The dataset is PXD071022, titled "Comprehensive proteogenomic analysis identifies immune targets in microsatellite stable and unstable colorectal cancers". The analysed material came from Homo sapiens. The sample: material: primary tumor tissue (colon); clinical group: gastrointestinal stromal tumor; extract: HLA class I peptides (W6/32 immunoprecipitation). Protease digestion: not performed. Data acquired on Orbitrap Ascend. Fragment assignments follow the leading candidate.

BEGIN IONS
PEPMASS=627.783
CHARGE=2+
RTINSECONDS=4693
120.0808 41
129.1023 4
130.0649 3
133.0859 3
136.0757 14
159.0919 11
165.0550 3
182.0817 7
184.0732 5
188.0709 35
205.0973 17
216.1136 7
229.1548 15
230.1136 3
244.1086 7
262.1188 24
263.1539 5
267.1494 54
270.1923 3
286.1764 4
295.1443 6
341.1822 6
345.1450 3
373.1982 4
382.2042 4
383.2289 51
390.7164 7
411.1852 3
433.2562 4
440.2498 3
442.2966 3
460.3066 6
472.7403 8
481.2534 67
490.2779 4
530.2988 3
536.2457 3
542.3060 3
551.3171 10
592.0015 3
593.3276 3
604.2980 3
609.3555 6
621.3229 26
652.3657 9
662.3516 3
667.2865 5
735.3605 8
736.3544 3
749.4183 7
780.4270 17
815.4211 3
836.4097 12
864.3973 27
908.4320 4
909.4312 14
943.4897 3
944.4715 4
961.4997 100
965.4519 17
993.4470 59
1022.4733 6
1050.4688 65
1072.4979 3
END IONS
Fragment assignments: y1 +W (205.0973) | y2 +G (262.1188) | b2 +RL (270.1923) | b3 +Y (433.2562) | b4 +G (490.2779) | b5 +M (621.3229) | b6 +N (735.3605) | b7 +E (864.3973) | b8 +E (993.4470) | b9 +G (1050.4688) | y2-H2O (244.1086) | b5-NH3 (604.2980) | a5 (593.3276) | a7 (836.4097) | a8 (965.4519) | a9 (1022.4733) | imm(Y) (136.0757) | imm(W) (159.0919)
Best candidate: RLYGMNEEGW - 99%
Chemical formula: C55H79N15O17S
Share of listed intensity explained: 35%
Bonds covered: 8 of 9
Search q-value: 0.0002
From protein: Procathepsin L (CTSL, P07711)
Protein positions: 38-47
Residues whose order the peaks leave open: R1-L2